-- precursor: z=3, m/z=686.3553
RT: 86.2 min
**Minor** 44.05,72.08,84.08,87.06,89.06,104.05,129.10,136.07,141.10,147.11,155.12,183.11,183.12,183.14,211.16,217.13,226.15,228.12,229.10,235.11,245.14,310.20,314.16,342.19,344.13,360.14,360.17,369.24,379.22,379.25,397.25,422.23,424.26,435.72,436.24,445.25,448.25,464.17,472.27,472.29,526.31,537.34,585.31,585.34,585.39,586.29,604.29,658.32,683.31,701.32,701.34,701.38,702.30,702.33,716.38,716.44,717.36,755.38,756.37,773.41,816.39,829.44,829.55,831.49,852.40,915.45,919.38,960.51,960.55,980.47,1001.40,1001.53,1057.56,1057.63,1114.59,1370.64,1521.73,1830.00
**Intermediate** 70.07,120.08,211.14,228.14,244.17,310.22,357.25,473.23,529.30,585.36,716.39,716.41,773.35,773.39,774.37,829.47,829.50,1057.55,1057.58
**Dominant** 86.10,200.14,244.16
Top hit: NIPLVSFNDPMLMLDIPK
Probability: 99%
Monoisotopic mass: 2056.0737 Da
Mass error: -14.4 ppm
Bonds covered: 12 of 17
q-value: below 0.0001
Organism: Limosilactobacillus reuteri
Residues whose order the peaks leave open: N1-I2, P3-V5, F7-D9
Fragment ions:
  70.07 imm P
  84.08 imm K-NH3
  86.10 imm L/I
  87.06 a1+
  120.08 imm F
  129.10 y1-H2O+
  147.11 y1+
  200.14 a2+
  228.14 b2+
  244.17 y2+
  310.22 int(PLV)
  342.19 int(PML)
  344.13 int(DPM)
  357.25 y3+
  397.25 int(PLVS)
  464.17 int(SFND)
  472.27 y4+
  473.23 int(LMLD)
  529.30 y9++
  537.34 b5+
  585.36 y5+
  701.34 int(PMLMLD)
  702.33 int(PMLMLD) M+1
  716.39 y6+
  717.36 y12++
  829.47 y7+
  915.45 y16++
  960.51 y8+
  1057.58 y9+
  1830.00 y16+

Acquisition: Sample conditions: organism: Lactobacillus reuteri; strain: ATCC 23272; material: cell pellet; time: 60 h growth; medium: MRS broth, anaerobic. Digestion of the proteins employed trypsin. Instrument of acquisition: TripleTOF 5600.